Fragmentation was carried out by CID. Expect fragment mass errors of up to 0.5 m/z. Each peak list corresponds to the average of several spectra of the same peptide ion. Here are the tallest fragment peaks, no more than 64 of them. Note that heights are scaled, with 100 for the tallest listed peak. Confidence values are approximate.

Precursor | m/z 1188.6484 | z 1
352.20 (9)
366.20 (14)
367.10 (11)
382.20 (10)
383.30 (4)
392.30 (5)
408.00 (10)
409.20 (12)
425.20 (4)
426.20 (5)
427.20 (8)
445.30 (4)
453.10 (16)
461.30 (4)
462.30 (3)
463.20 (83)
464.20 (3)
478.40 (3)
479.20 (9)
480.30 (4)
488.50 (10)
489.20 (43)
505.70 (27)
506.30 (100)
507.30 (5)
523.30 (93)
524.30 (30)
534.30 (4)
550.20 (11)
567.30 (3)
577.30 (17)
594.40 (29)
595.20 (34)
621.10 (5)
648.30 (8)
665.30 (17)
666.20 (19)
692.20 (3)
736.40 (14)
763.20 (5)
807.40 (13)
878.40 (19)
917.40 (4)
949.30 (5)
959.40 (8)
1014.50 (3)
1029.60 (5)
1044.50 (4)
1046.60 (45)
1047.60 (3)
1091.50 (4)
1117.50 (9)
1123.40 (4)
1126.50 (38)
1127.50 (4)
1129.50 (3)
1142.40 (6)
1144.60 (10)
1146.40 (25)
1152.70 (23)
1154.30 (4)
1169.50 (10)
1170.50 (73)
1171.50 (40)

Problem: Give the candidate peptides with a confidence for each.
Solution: AAPAAAAAAPPGPR (99%)

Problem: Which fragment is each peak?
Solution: b5 = 382.20, b5 isotope = 383.30, y4-NH3 = 409.20, b6 = 453.10, b7-H2O or y5-NH3 = 506.30, y5 = 523.30, b8-H2O or y6-NH3 = 577.30, y6 = 594.40, b8 = 595.20, b9-H2O = 648.30, y7 = 665.30, b9 = 666.20, y8 = 736.40, y9 = 807.40, y10 = 878.40, y12 = 1046.60, y12 isotope = 1047.60, y13 = 1117.50, parent-H2O = 1170.50

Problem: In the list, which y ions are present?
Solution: y5, y6, y7, y8, y9, y10, y12 and y13.

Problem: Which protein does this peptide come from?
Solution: Dihydrolipoyllysine-residue acetyltransferase component of pyruvate dehydrogenase complex, mitochondrial (Dlat, P08461), residues 383 to 396.

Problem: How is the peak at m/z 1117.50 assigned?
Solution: The peak at m/z 1117.50 is y13: the last 13 residues (APAAAAAAPPGPR), charge 1+.

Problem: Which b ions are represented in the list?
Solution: b5, b6, b8 and b9.